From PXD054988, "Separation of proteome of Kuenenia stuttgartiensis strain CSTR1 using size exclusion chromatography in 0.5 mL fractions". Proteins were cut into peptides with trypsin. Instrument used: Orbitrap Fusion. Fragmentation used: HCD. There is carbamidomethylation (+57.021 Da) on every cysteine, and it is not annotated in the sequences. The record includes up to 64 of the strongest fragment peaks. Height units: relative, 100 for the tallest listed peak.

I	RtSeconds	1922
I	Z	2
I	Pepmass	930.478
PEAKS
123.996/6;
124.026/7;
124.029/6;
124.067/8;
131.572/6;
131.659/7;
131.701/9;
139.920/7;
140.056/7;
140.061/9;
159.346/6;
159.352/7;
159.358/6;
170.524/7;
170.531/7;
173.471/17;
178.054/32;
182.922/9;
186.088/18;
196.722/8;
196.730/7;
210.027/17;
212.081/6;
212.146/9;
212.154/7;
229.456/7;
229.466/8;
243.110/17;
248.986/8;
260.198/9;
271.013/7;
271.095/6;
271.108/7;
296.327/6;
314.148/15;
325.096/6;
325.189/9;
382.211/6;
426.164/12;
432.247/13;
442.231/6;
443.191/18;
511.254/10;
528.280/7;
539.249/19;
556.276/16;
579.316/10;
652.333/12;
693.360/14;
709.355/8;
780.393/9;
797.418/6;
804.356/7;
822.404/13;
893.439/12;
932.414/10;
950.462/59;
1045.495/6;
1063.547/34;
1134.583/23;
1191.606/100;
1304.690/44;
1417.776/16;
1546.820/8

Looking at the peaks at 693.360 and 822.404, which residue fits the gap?
With a residue mass of 129.043, glutamate (E) matches the gap of 129.044.

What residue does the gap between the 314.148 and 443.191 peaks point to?
The interval measures 129.043 and matches glutamate (E), residue mass 129.043.

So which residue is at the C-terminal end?
Lysine, K.

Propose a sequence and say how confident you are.
NAGAELLGALGAENFGDIK
Confidence in the match: high, 99%
Other candidates: none

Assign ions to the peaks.
ion	m/z
y2	260.20
y4	432.25
y5	579.32
y6	693.36
y7	822.40
y8	893.44
y9	950.46
y10	1063.55
y11	1134.58
y12	1191.61
y13	1304.69
y14	1417.78
y15	1546.82
b2	186.09
b3	243.11
b4	314.15
b5	443.19
b6	556.28
b9	797.42
b5-NH3	426.16
b6-NH3	539.25
b7-NH3	652.33
b8-NH3	709.36
b9-NH3	780.39
a6	528.28